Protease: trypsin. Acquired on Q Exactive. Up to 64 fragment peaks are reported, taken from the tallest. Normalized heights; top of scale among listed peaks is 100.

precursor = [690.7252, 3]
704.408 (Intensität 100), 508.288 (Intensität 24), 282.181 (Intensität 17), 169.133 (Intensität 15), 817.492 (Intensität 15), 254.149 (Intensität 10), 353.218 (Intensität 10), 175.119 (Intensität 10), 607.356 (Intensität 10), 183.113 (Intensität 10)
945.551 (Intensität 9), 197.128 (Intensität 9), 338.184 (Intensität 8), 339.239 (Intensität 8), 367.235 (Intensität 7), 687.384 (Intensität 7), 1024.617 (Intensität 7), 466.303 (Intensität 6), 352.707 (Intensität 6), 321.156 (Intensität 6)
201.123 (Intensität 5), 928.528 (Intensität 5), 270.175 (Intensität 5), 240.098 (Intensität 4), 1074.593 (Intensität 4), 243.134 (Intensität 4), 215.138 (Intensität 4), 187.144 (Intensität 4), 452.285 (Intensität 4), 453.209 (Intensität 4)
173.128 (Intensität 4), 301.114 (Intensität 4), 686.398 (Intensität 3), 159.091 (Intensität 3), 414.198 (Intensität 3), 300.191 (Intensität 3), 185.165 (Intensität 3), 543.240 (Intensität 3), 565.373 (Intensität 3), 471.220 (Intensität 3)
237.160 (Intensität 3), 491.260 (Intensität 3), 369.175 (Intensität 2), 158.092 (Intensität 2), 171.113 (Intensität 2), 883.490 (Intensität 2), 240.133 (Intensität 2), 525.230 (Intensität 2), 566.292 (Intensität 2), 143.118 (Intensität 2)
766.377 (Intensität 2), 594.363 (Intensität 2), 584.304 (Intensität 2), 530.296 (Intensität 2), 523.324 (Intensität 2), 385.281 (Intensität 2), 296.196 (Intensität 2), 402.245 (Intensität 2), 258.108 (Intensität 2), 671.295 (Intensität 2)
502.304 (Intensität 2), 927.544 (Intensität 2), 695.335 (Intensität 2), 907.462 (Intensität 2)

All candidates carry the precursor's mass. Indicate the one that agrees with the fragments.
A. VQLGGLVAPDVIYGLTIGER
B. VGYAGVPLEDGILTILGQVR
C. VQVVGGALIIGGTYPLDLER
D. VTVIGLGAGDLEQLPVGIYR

Chosen: D (VTVIGLGAGDLEQLPVGIYR). Number of matched b and y ions: 1 for A, 2 for B, 1 for C and 12 for D.

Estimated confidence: 0.99
Peaks accounted for: 143.118 int(IG-CO); 158.092 y1-NH3; 169.133 int(PV-CO); 171.113 int(IG); 173.128 a2; 175.119 y1; 183.113 b2-H2O; 197.128 int(PV); 201.123 b2; 215.138 int(LE-CO); 240.098 int(EQ-H2O); 243.134 int(LE); 254.149 int(PVG); 258.108 int(EQ); 282.181 b3-H2O; 300.191 b3; 301.114 int(GAGD); 321.156 y2-NH3; 338.184 y2; 352.707 y6(2+); 367.235 int(LPVG); 452.285 b5-H2O; 491.260 y4-NH3; 508.288 y4; 530.296 int(PVGIY); 565.373 b6-H2O; 607.356 y5; 687.384 y6-NH3; 704.408 y6; 817.492 y7; 883.490 b10; 928.528 y8-NH3; 945.551 y8; 1074.593 y9